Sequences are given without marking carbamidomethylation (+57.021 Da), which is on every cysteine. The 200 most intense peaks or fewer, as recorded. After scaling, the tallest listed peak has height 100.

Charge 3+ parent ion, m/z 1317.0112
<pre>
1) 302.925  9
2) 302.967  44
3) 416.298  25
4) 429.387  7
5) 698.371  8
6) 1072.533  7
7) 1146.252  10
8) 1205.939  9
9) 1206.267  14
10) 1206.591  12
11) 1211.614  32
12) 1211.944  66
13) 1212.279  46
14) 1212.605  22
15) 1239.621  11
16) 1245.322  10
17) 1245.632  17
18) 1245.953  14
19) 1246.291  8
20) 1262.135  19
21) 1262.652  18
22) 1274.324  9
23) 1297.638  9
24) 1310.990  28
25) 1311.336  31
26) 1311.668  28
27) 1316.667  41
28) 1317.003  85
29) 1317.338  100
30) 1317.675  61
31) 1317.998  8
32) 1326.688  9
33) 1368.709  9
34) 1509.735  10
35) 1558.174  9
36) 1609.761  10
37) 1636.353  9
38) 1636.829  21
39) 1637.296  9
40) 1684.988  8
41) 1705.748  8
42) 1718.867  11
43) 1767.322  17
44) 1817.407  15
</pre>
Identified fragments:
- y3, 416.298
- y23^2+, 1262.135
- y30^2+, 1636.353
- y33^3+, 1211.614
- b12, 1326.688
- precursor-NH3^3+, 1310.990
- precursor^3+, 1316.667
- y33^3+ M+1, 1211.944
- y33^3+ M+2, 1212.279
- y33^3+ M+3, 1212.605
- precursor^3+ M+1, 1317.003
- precursor^3+ M+2, 1317.338
- precursor^3+ M+3, 1317.675
Proposed peptide: LTTPTYGDLNHLVSATMSGVTTCLRFPGQLNADLRK picked at isotope +1 (confidence 35%); alternatively LTTPTYGDLN(+0.98)HLVSATMSGVTTCLRFPGQLNADLRK (confidence 10%); alternatively LTTPTYGDLNHLVSATMSGVTTCLRFPGQLN(+0.98)ADLRK (confidence 5%); alternatively LTTPTYGDLNHLVSATMSGVTTCLRFPGQ(+0.98)LNADLRK (confidence 5%)
Measured neutral mass: 3948.012 Da (M+1 peak)

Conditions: Sample: Homo sapiens. Affinity purification–mass spectrometry to identify interaction partners of the histone acetyltransferase KAT6A. FLAG-HA-tagged wild-type KAT6A, a winged helix WH1 KQ-AA DNA-binding mutant and a FLAG-HA-GFP control were stably expressed in HEK293 cells and immunoprecipitated, in biological triplicates. Recorded for this sample: strain: HEK293; material: cells; extract: FLAG immunoprecipitation. The proteins underwent trypsin digestion. Measured on Q Exactive HF (HCD).